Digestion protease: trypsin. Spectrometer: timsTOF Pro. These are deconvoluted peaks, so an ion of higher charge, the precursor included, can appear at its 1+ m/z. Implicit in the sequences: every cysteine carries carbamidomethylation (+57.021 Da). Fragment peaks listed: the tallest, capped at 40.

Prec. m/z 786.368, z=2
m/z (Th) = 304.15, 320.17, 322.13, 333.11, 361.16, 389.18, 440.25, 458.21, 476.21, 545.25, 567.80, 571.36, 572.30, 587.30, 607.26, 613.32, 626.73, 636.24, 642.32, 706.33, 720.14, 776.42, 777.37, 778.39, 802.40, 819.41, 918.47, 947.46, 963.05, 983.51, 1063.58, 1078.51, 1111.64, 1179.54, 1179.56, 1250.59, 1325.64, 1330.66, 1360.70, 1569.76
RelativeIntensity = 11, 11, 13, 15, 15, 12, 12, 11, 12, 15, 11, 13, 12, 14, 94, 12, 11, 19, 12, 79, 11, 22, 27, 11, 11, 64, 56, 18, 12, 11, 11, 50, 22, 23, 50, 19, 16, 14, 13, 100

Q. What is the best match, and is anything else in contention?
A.
* SSFATCVLVSEEDK (prob. 0.99)

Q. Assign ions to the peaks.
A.
476.21 → b5-H2O
607.26 → y5
636.24 → b6-H2O
706.33 → y6
777.37 → parent-H2O++
819.41 → y7
918.47 → y8
947.46 → b9-H2O
1078.51 → y9
1179.56 → y10
1250.59 → y11

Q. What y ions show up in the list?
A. y5, y6, y7, y8, y9, y10 and y11.